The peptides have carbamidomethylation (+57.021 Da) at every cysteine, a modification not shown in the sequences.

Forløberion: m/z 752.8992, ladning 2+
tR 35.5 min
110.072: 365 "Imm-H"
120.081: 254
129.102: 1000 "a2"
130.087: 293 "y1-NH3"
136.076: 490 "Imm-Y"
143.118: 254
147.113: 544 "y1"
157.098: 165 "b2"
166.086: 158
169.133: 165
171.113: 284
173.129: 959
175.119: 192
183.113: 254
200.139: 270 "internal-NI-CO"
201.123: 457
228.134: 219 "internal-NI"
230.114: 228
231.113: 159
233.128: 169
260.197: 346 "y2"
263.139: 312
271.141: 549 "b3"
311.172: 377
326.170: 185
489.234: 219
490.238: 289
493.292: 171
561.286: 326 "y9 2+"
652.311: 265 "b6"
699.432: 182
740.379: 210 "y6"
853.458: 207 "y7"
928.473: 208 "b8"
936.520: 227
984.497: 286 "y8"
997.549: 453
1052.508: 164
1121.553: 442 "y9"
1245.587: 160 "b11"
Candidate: GVNIHMIYTSEIK
Estimated confidence: 99%
Alternative assignments: none close
Molecular formula: C67H109N17O20S; Monoisotopic mass: 1503.7755 Da; Mass error: +5.5 ppm; Explained intensity: 51%; From protein: aspartate kinase (ANACAC_01356, B0MCR4); Position in protein: 121-133

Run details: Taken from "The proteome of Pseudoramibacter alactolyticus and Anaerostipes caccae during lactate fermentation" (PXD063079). Organisms in this study: Anaerostipes caccae and Pseudoramibacter alactolyticus. Recorded for this sample: material: cells; time: mid-exponential phase. The peptides come from proteins digested with trypsin. Fragment spectra were generated by HCD and measured on Q Exactive.